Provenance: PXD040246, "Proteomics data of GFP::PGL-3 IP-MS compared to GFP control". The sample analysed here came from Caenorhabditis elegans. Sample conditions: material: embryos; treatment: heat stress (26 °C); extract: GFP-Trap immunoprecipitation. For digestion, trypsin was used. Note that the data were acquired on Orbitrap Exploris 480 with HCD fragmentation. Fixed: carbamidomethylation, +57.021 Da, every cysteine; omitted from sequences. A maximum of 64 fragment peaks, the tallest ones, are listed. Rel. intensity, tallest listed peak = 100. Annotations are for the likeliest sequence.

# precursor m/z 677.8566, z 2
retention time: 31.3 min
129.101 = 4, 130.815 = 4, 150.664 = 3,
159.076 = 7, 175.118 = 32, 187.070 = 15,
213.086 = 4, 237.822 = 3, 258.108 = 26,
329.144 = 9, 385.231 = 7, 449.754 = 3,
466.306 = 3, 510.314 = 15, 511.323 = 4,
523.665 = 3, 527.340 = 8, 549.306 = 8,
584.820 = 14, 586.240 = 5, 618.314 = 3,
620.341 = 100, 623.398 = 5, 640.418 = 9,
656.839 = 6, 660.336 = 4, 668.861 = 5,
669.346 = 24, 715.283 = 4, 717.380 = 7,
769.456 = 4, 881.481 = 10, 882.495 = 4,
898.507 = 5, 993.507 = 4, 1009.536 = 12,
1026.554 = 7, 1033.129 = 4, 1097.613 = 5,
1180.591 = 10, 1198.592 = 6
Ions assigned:
a2 159.076
y1 175.118
b2 187.070
b3 258.108
b4 329.144
y6(2+) 385.231
y7(2+) 449.754
y4-NH3 510.314
y4 527.340
y9(2+) 549.306
y10(2+) 584.820
b6 586.240
y11(2+) 620.341
y5-NH3 623.398
y5 640.418
precursor-H2O(2+) 668.861
precursor-NH3(2+) 669.346
b7 715.283
y6 769.456
y7-NH3 881.481
y7 898.507
y8-NH3 1009.536
y8 1026.554
y9 1097.613
b11 1180.591
Ranked matches:
- DAAAQEELPVRR, probability 0.99
Mods: none
Elemental formula: C56H95N19O20
Calculated mass: 1353.7001 Da
Share of listed intensity explained: 84%
Cleavages seen: 9 of 11
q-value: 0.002